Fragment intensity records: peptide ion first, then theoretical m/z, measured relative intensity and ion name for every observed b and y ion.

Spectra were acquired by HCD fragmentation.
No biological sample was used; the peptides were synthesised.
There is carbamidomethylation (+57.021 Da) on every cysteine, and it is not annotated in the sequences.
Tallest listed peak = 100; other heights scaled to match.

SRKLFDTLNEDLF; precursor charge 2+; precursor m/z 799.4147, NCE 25
166.09 8 y_1
279.17 14 y_2
485.32 5 b_4
538.30 3 b_9(2+)
602.82 8 b_10(2+)
632.39 5 b_5
660.33 100 b_11(2+)
716.88 62 b_12(2+)
747.41 11 b_6
961.55 5 b_8
1075.59 3 b_9
1204.63 3 b_10
1319.66 5 b_11

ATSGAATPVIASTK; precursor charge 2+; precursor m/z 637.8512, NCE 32
147.11 4 y_1
173.09 23 b_2
248.16 4 y_2
317.15 10 b_4
335.19 13 y_3
358.22 5 y_7(2+)
388.18 15 b_5
406.23 25 y_4
408.74 4 y_8(2+)
459.22 4 b_6
519.31 18 y_5
560.27 2 b_7
618.38 3 y_6
715.43 100 y_7
816.48 50 y_8
887.52 58 y_9
958.56 17 y_10
1015.58 26 y_11
1102.61 33 y_12

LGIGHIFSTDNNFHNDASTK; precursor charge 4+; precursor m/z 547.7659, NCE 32
147.11 17 y_1
171.11 19 b_2
248.16 15 y_2
335.19 10 y_3
386.68 13 y_7(2+)
406.23 33 y_4
460.22 6 y_8(2+)
478.28 44 b_5
517.24 5 y_9(2+)
521.26 8 y_5
574.26 19 y_10(2+)
591.36 5 b_6
616.62 26 y_16(3+)
631.77 13 y_11(2+)
635.30 32 y_6
635.62 32 y_17(3+)
673.32 18 y_18(3+)
681.32 5 b_19(3+)
682.30 16 y_12(2+)
692.32 100 y_19(3+)
725.81 41 y_13(2+)
738.43 2 b_7
772.36 37 y_7
799.35 70 y_14(2+)
855.89 35 y_15(2+)
919.43 15 y_8
952.93 7 y_17(2+)
1033.47 4 y_9
1147.51 4 y_10
1262.54 4 y_11
1363.59 2 y_12
1450.62 4 y_13

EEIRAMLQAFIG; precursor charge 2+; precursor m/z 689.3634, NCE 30
189.12 40 y_2
259.09 3 b_2
336.19 5 y_3
407.23 2 y_4
422.22 5 b_7(2+)
486.25 62 b_8(2+)
521.77 65 b_9(2+)
528.28 3 b_4
535.29 1 y_5
595.31 4 b_10(2+)
599.31 3 b_5
730.36 10 b_6
843.44 20 b_7
971.50 27 b_8
1006.55 1 y_9
1042.54 100 b_9
1189.60 89 b_10

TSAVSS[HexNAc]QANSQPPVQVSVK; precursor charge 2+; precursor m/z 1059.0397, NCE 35
147.11 2 y_1
189.09 1 b_2
260.12 14 b_3
333.21 7 y_3
359.19 2 b_4
432.28 8 y_4
446.22 2 b_5
560.34 7 y_5
756.46 7 y_7
853.51 100 y_8
1068.60 5 y_10
1182.65 6 y_11
1253.68 3 y_12

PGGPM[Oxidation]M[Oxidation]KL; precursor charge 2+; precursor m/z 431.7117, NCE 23
132.10 12 y_1
155.08 31 b_2
212.10 13 b_3
260.20 11 y_2
309.16 2 b_4
326.16 3 y_5(2+)
354.67 16 y_6(2+)
366.16 43 b_7(2+)
383.19 13 y_7(2+)
407.23 9 y_3
456.19 21 b_5
554.27 3 y_4
603.23 29 b_6
651.32 15 y_5
708.34 44 y_6
731.32 20 b_7
765.36 100 y_7

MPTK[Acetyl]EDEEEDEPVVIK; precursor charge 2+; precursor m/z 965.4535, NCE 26
147.11 22 y_1
260.20 35 y_2
330.15 11 b_3
359.27 22 y_3
500.25 10 b_4
555.39 58 y_5
629.30 11 b_5
684.43 14 y_6
736.79 9 b_12(2+)
744.32 8 b_6
799.46 9 y_7
851.41 8 y_14(2+)
899.93 100 y_15(2+)
928.50 10 y_8
1002.41 8 b_8
1186.58 10 y_10
1246.48 19 b_10
1301.61 50 y_11
1375.52 44 b_11
1430.65 42 y_12
1670.71 11 b_14

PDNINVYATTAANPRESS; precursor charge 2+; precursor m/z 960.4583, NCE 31
213.09 8 b_2
327.13 14 b_3
440.21 8 b_4
554.26 20 b_5
575.28 39 y_5
653.33 25 b_6
689.32 17 y_6
760.36 19 y_7
816.39 5 b_7
831.40 21 y_8
864.42 2 b_16(2+)
887.43 4 b_8
907.94 2 b_17(2+)
932.44 29 y_9
988.47 1 b_9
1033.49 46 y_10
1104.53 60 y_11
1231.60 2 b_12
1267.59 100 y_12
1345.64 2 b_13
1366.66 18 y_13
1480.70 8 y_14

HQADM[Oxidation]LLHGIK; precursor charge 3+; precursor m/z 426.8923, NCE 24
147.11 33 y_1
227.64 19 y_4(2+)
266.12 24 b_2
284.18 14 y_5(2+)
300.12 43 b_5(2+)
317.22 38 y_3
337.16 5 b_3
340.73 10 y_6(2+)
356.66 5 b_6(2+)
414.24 19 y_7(2+)
452.19 57 b_4
454.28 100 y_4
471.76 5 y_8(2+)
481.73 19 b_8(2+)
507.28 29 y_9(2+)
510.24 62 b_9(2+)
566.78 33 b_10(2+)
567.36 57 y_5
571.31 19 y_10(2+)
599.22 57 b_5
680.45 24 y_6
712.31 48 b_6
825.39 14 b_7

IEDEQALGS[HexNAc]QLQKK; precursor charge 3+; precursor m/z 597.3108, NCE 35
147.11 23 y_1
243.13 100 b_2
275.21 52 y_2
358.16 66 b_3
403.27 39 y_3
487.20 23 b_4
516.35 40 y_4
615.26 9 b_5
644.41 18 y_5
686.30 32 b_6
799.38 5 b_7
991.54 6 y_7
1104.63 2 y_8

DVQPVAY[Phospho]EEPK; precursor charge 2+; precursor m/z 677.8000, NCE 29
215.10 20 b_2
244.17 6 y_2
343.16 12 b_3
408.66 1 y_6(2+)
458.20 3 y_7(2+)
502.25 3 y_4
506.72 20 y_8(2+)
570.75 1 y_9(2+)
745.28 7 y_5
816.32 17 y_6
915.39 6 y_7
1012.44 100 y_8

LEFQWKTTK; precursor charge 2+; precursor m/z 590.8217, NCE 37
147.11 67 y_1
243.13 100 b_2
248.16 30 y_2
332.19 6 y_5(2+)
349.21 55 y_3
390.20 7 b_3
396.22 3 y_6(2+)
469.76 17 y_7(2+)
477.30 46 y_4
534.28 10 y_8(2+)
663.38 80 y_5
791.44 25 y_6
938.51 52 y_7
1067.55 16 y_8

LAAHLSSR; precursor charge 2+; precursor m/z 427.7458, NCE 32
175.12 8 y_1
185.13 31 b_2
256.17 2 b_3
262.15 3 y_2
300.17 100 y_5(2+)
335.69 41 y_6(2+)
349.18 42 y_3
371.20 39 y_7(2+)
393.22 10 b_4
462.27 85 y_4
506.31 2 b_5
599.33 35 y_5
670.36 40 y_6
741.40 18 y_7

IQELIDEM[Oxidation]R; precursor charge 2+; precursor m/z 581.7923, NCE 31
175.12 5 y_1
242.15 75 b_2
322.15 10 y_2
340.16 3 y_5(2+)
371.19 46 b_3
396.70 2 y_6(2+)
451.20 19 y_3
525.25 4 y_8(2+)
566.22 51 y_4
679.31 43 y_5
792.39 39 y_6
921.43 100 y_7
1049.49 8 y_8